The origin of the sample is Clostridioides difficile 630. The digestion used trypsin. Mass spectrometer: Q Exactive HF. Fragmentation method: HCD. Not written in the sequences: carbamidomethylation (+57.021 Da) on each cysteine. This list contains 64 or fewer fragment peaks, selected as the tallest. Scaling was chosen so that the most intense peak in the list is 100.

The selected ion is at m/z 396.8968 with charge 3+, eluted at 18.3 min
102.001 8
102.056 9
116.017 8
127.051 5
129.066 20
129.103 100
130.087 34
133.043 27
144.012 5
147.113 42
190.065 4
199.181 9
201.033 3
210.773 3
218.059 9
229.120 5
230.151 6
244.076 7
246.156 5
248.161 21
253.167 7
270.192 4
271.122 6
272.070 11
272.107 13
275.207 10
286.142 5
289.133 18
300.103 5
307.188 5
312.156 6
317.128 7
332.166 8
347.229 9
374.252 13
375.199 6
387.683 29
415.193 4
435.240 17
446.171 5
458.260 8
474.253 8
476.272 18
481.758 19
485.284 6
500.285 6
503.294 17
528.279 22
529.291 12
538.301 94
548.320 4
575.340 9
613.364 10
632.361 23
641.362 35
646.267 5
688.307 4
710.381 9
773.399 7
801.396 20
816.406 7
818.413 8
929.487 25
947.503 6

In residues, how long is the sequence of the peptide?
It has 9 residues.

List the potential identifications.
ILREEICKK
Conf.: 99%

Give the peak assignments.
  147.113 y1
  275.207 y2
  435.240 y3
  548.320 y4
  481.758 y7^2
  538.301 y8^2
  641.362 b5
  129.103 y1-H2O
  130.087 y1-NH3
  529.291 y8-H2O^2
  199.181 a2
  613.364 a5
  415.193 int REE
  528.279 int LREE
  102.056 immonium E
  133.043 immonium C(cam)

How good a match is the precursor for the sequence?
By calculation the m/z is 396.8972, which means an error of -0.9 ppm.